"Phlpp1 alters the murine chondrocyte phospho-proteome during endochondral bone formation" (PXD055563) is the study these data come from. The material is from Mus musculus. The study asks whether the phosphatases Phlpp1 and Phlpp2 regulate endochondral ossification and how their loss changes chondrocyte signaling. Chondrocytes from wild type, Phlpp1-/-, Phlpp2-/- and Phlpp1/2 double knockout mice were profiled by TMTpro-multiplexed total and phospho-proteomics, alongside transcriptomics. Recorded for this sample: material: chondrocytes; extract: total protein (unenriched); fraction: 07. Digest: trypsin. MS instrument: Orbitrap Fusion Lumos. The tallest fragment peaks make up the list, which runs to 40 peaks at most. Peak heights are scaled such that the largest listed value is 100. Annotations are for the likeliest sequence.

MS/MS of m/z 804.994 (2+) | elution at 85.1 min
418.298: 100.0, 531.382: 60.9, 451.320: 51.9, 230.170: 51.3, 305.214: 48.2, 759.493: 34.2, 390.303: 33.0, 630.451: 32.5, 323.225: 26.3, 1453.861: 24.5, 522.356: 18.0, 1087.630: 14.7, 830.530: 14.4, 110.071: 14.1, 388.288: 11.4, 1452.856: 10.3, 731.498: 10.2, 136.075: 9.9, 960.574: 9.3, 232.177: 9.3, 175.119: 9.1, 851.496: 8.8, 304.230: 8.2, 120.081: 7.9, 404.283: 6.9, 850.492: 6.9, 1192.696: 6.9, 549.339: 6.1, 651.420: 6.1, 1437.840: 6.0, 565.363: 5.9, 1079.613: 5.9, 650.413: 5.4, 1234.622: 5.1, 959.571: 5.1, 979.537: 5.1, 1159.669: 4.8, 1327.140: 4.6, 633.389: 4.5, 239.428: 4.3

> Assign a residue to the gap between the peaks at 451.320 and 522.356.
A residue mass of 71.037, that of alanine (A), matches the observed gap of 71.036.

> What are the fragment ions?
[(305.21, "whole tag"), (390.30, "a1"), (418.30, "b1"), (451.32, "y1"), (522.36, "y2"), (531.38, "b2"), (630.45, "b3"), (633.39, "y3-NH3"), (650.41, "y3"), (731.50, "a4"), (759.49, "b4"), (830.53, "b5"), (850.49, "y5"), (959.57, "b6"), (979.54, "y6"), (1087.63, "b7")]

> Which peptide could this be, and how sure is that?
1) [+304.2071]-LLVEAEQAK[+304.2071] (high, 99%)

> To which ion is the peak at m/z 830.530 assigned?
The m/z 830.530 peak is b5, meaning the first 5 residues (LLVEA), charge 1+.

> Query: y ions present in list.
y1, y2, y3, y5 and y6.

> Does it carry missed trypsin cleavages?
It has none.